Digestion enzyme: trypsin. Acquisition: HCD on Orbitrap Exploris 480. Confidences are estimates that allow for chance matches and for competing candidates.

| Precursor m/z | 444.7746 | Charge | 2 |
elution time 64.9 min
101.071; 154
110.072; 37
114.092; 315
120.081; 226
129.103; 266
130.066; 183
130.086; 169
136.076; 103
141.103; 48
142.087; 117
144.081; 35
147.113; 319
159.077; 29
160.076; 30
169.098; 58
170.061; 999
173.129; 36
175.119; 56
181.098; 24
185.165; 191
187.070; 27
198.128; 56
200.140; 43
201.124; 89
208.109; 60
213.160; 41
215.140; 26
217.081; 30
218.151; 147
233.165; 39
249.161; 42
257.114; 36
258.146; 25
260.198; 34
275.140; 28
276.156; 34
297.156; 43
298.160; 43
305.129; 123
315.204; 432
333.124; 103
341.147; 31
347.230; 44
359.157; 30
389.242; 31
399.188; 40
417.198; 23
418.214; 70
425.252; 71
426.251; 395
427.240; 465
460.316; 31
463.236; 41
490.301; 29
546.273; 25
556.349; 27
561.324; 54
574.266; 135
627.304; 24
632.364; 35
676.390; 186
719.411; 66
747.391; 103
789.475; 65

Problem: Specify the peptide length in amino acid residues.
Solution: 8 residues in total.

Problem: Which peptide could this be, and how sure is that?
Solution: VLSELSLK (near certain, 99%)

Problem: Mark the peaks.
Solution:
129.103 → y1-H2O
130.086 → y1-NH3
147.113 → y1
185.165 → a2
213.160 → b2
260.198 → y2
347.230 → y3
460.316 → y4
676.390 → y6
789.475 → y7

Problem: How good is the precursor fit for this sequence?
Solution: The error is +2.1 ppm relative to the theoretical m/z of 444.7737.

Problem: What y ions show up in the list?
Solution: y1, y2, y3, y4, y6 and y7.